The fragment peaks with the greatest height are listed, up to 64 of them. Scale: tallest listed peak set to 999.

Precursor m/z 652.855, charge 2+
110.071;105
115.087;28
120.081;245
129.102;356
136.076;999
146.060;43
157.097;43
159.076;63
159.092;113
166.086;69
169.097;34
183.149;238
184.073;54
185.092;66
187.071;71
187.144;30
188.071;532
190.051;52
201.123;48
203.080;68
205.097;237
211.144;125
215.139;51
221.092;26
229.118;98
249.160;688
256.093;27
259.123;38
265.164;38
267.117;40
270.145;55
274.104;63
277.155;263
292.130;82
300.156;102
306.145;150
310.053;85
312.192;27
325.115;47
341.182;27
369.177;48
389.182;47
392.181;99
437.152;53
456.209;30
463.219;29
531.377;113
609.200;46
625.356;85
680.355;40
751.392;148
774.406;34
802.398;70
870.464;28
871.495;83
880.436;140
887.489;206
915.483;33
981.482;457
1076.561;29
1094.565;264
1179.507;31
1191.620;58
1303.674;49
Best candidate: LPLTEANLRMF
Certainty: very high, 99%
Modified residues: none; Monoisotopic mass: 1303.6958 Da; Share of listed intensity explained: 25%; Bonds covered: 7 of 10; Protein match: Shiftless antiviral inhibitor of ribosomal frameshifting protein (SHFL, Q9NUL5); Position in protein: 85-95; Stretches of unproven order: N7-M10
Peaks accounted for: y1+ at 166.086 | y5+ at 680.355 | y6+ at 751.392 | y7+ at 880.436 | y8+ at 981.482 | y9+ at 1094.565 | y10+ at 1191.620 | b2+ at 211.144 | b6+ at 625.356 | y9-H2O+ at 1076.561 | a2+ at 183.149 | internal-PLT at 312.192 | F immonium at 120.081

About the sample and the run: The sample derives from Homo sapiens. Experimental condition: material: lung tumor tissue; clinical group: non-small cell lung carcinoma; extract: MHC class I immunoprecipitation (W6/32), eluted peptides. Enzyme field: none; sample not digested. Spectrometer: orbitrap.